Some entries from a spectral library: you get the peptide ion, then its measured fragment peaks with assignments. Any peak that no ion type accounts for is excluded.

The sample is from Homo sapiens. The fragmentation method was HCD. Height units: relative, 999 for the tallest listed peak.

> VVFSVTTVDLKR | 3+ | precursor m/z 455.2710
120.08 440 imm(F)
159.11 203 int SV-CO
171.15 982 a2
173.13 57 int VT-CO
175.12 171 y1
187.11 89 int SV
199.14 300 b2
201.12 76 int VT
207.11 205 int FS-CO
217.10 113 int FS-H2O
219.15 90 int VF-CO
235.11 232 int FS
247.14 48 int VF
303.21 45 y2
316.17 208 int VFS-H2O
334.18 44 int VFS
366.22 68 y6 2+
416.30 219 y3
416.75 200 y7 2+
466.28 143 y8 2+
500.79 44 y9-H2O 2+
509.80 185 y9 2+
531.33 298 y4
574.33 40 y10-H2O 2+
574.83 53 y10-H2O 2+ isotope
583.33 170 y10 2+
630.39 318 y5
731.44 555 y6
815.47 40 b8-H2O
832.49 999 y7
931.56 266 y8
1018.59 244 y9
Est. probability: 99%

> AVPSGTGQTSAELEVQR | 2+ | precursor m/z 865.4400
143.12 97 a2
157.10 50 int PS-CO
171.11 40 b2
175.12 61 y1
185.09 68 int PS
224.10 25 int PSG-H2O
242.11 41 int PSG
303.18 54 y2
343.16 75 int PSGT
402.25 71 y3
528.24 52 int PSGTGQ
531.29 67 y4
644.38 70 y5
771.38 223 y15-H2O 2+
773.42 74 y6
780.39 999 y15 2+
844.45 77 y7
856.43 24 parent-H2O 2+
931.49 158 y8
1032.53 187 y9
1160.60 45 y10
1217.61 99 y11
1375.69 56 y13
1559.76 38 y15
Est. probability: 99%

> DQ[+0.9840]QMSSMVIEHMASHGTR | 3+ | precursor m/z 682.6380
110.07 408 imm(H)
175.12 338 y1
217.08 843 a2
219.08 171 int MS
245.08 733 b2
267.11 122 int EH
288.10 374 int MSS-H2O
306.11 177 int MSS
318.15 144 int SMV
333.19 286 y3
373.14 500 b3
380.19 115 int IEH
405.18 199 int SSMV
448.71 146 y8 2+
470.26 262 y4
557.29 553 y5
628.32 878 y6
759.36 999 y7
771.87 142 y14 2+
896.42 911 y8
1025.47 835 y9
1138.55 631 y10
Est. probability: 95%